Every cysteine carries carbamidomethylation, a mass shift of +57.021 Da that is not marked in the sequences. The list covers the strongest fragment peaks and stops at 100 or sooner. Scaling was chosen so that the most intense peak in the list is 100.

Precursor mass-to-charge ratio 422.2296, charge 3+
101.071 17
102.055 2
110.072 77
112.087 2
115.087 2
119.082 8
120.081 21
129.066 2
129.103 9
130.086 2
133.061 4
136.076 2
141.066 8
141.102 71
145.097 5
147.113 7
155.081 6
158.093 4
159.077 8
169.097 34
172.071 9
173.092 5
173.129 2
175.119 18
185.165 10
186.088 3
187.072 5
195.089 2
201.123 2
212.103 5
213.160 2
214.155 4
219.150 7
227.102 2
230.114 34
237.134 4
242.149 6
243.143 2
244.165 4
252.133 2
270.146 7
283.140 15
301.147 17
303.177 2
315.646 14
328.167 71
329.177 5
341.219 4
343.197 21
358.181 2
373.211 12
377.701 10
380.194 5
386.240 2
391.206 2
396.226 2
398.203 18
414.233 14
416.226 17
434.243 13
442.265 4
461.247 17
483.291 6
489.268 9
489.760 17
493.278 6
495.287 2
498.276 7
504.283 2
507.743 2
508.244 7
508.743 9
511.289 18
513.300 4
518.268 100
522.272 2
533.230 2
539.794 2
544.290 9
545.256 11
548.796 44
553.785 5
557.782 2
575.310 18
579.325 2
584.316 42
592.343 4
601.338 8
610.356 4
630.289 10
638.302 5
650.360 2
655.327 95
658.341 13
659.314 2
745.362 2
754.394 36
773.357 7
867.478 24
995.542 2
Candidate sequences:
#1 PATQLVHGGTQR (confidence 99%)
Chemical formula: C53H89N19O17 | Monoisotopic mass: 1263.6684 Da | Mass error: -1.1 ppm | Bond coverage: 10 of 11 | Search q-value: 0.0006 | Source protein: O-succinylhomoserine sulfhydrylase (metZ, A0ABX6EG06) | Residues: 13-24 | Neutral mass: 1263.667 Da
Peak identities:
101.071,imm. Q
110.072,imm. H
112.087,imm. R-NH3
141.066,internal-GT-H2O
141.102,a2
145.097,internal-AT-CO
155.081,internal-AT-H2O
158.093,y1-NH3
159.077,internal-GT
169.097,b2
173.092,internal-AT
175.119,y1
185.165,internal-LV-CO
195.089,internal-HG
212.103,internal-TQ-H2O
213.160,internal-LV
230.114,internal-TQ
237.134,internal-VH
242.149,a3
252.133,b3-H2O
270.146,b3
303.177,y2
328.167,y6++
341.219,internal-QLV
343.197,internal-TQL
377.701,y7++
380.194,b4-H2O
398.203,b4
414.233,internal-ATQL
416.226,parent-H2O+++
434.243,y8++
442.265,internal-TQLV
461.247,y4
483.291,a5
489.268,y9-H2O++
489.760,y9-NH3++
493.278,b5-H2O
498.276,y9++
511.289,b5
518.268,y5
539.794,y10-H2O++
548.796,y10++
575.310,y11-H2O++
584.316,y11++
592.343,b6-H2O
610.356,b6
638.302,y6-NH3
655.327,y6
754.394,y7
867.478,y8
995.542,y9

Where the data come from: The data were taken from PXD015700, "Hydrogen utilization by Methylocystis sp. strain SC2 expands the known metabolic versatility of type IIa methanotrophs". The material is from Methylocystis hydrogenophila. Conditions of this sample: strain: SC2; material: cells. Digestion: trypsin. Spectra were acquired on Q Exactive.